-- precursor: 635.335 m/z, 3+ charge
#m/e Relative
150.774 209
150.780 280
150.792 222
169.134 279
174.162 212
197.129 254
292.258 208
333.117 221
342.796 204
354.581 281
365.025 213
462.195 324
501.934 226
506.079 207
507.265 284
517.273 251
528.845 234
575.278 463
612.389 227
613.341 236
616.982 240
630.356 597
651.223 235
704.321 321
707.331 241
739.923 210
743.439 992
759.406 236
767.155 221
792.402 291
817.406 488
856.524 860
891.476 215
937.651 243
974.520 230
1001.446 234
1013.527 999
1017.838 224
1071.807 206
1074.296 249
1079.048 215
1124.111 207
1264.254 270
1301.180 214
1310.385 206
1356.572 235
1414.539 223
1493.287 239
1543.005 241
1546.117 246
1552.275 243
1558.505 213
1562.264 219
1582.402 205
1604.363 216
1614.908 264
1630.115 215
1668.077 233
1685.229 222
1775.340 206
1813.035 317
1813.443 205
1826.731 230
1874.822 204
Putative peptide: SKFPFGQVPVLELDDGR
Match probability: 0.90
Elemental formula: C87H134N22O26
Monoisotopic mass: 1902.9840 Da
Cleavages seen: 6 of 16
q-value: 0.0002
Order not fixed by the main ion series: S1-Q7, P9-V10, D14-R17
Labelled peaks: 1013.527 y(9), 817.406 y(7), 575.278 y(5), 462.195 y(4), 704.321 y(6), 792.402 b(7), 507.265 y(9)²⁺, 891.476 b(8)

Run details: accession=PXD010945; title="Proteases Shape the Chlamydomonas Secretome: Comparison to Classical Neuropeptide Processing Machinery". Biological source: Chlamydomonas reinhardtii. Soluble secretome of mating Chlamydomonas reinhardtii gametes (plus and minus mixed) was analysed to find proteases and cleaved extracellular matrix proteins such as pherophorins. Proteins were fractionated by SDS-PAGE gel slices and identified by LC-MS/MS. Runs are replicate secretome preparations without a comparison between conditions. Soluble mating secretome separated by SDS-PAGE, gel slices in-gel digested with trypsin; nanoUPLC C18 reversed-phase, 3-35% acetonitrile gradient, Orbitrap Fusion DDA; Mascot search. Sample details: material: soluble secretome of mating gametes; extract: SDS-PAGE gel slice, tryptic digest. Proteins were digested with trypsin. The measurements were made on Orbitrap Fusion.